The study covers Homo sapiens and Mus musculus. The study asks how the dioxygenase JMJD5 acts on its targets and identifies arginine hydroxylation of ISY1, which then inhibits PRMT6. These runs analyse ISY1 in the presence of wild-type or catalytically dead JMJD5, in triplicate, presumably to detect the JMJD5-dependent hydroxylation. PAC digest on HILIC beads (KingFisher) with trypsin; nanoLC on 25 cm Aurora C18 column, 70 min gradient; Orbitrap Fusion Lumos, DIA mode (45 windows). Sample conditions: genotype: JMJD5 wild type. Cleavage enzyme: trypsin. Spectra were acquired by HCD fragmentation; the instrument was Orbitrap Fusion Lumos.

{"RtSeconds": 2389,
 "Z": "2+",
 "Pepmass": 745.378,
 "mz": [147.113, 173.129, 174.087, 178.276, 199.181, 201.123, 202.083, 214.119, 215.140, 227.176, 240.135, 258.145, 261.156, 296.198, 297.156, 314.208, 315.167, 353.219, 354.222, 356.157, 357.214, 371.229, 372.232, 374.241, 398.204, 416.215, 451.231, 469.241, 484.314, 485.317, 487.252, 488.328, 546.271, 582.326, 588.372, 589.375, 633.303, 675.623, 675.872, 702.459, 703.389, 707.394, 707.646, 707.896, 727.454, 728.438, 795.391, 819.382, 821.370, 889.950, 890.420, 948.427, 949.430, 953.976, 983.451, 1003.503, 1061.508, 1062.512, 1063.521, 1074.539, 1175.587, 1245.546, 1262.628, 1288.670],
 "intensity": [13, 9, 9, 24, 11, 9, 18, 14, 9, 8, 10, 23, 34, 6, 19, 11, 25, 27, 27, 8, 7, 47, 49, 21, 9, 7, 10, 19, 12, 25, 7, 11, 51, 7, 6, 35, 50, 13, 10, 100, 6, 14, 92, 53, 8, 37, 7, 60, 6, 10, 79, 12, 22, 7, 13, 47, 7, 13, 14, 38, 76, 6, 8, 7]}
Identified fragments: [(147.11, "y1+"), (174.09, "a2+"), (202.08, "b2+"), (297.16, "b3-H2O+"), (315.17, "b3+"), (356.16, "SPNG internal"), (357.21, "TALA internal"), (398.20, "b4-H2O+"), (416.22, "b4+"), (469.24, "b5-H2O+"), (487.25, "b5+"), (546.27, "y5+"), (582.33, "b6-H2O+"), (633.30, "y6+"), (819.38, "y7+"), (890.42, "y8+"), (1003.50, "y9+"), (1074.54, "y10+"), (1175.59, "y11+"), (1288.67, "y12+")]
Best match: NSITALAWSPNGMK (confidence 0.99)
Modifications: none | Intensity explained: 38% | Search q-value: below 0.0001 | From protein: Tectonin beta-propeller repeat-containing protein 2 (TECPR2, O15040) | Species: Homo sapiens | Observed mass: 1488.741 Da | Order taken from the database: N1-S2, P10-M13